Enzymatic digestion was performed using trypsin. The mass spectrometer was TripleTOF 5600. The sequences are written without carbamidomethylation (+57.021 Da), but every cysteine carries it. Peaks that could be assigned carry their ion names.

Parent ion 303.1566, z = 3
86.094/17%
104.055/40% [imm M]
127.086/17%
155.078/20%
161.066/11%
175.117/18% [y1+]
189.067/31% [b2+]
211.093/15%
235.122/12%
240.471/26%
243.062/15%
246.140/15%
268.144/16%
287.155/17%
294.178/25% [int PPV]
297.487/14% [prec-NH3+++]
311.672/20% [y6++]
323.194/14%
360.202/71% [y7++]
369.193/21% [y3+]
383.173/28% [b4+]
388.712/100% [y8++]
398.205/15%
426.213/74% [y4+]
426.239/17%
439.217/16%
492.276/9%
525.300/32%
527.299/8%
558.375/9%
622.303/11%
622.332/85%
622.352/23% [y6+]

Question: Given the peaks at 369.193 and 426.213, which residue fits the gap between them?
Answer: That is a gap of 57.020, so it matches glycine (G) (residue mass 57.021).

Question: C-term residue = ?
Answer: The residue is arginine (R).

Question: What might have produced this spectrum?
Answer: MGPPVGGHR
Assignment confidence: secure

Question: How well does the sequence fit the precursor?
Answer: With a calculated m/z of 303.1571, the error comes to -1.6 ppm.

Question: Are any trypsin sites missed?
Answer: The peptide contains none.

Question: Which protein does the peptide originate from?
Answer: Heterogeneous nuclear ribonucleoprotein L (HNRNPL, P14866), residues 345 to 353.